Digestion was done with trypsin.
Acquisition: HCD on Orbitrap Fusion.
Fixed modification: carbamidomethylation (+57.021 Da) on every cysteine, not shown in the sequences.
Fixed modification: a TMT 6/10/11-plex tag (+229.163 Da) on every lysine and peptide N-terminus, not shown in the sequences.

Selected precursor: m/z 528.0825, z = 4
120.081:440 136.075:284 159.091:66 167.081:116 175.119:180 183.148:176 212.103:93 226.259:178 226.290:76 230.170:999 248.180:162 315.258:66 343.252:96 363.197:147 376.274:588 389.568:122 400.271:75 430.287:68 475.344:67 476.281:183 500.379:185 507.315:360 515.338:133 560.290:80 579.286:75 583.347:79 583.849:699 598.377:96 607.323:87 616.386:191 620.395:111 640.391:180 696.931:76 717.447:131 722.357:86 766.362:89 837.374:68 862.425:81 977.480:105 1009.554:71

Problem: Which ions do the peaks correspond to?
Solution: 230.170 (whole tag), 376.274 (y1), 389.568 (b6^3+), 507.315 (y2), 583.849 (b6^2+), 620.395 (y3), 640.391 (b7^2+), 696.931 (b8^2+), 717.447 (y4)

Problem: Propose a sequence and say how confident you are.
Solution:
  VHKVEDLLPIMK (99%)

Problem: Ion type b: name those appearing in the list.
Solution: b6, b7 and b8.

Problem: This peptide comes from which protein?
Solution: Tetratricopeptide repeat protein 13 (TTC13, Q8NBP0), residues 650 to 661.

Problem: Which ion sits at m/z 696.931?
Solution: What appears at m/z 696.931 is b8^2+, namely the first 8 residues (VHKVEDLL), charge 2+.

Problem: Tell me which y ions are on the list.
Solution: y1, y2, y3 and y4.